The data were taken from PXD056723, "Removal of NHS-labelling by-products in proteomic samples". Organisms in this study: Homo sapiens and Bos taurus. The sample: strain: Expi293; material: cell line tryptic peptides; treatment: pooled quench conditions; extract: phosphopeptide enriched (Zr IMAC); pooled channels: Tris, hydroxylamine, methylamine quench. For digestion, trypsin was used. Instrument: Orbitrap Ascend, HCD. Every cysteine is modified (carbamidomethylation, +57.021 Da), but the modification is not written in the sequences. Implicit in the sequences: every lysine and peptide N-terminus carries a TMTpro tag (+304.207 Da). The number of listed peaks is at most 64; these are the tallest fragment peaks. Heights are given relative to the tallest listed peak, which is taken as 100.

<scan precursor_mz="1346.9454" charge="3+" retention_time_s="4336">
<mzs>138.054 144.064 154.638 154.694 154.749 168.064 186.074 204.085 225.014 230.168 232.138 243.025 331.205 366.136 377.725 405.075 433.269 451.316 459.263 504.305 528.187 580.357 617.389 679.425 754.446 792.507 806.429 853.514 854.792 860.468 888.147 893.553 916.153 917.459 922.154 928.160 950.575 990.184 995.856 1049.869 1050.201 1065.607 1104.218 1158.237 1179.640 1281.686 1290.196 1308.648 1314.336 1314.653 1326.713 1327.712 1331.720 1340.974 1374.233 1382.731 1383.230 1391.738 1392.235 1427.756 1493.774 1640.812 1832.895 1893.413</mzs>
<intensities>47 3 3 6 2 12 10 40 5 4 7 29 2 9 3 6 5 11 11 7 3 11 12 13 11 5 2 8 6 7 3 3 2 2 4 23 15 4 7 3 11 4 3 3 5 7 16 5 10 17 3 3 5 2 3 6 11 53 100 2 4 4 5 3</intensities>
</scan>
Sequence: no confident match
Observed mass: 4037.814 Da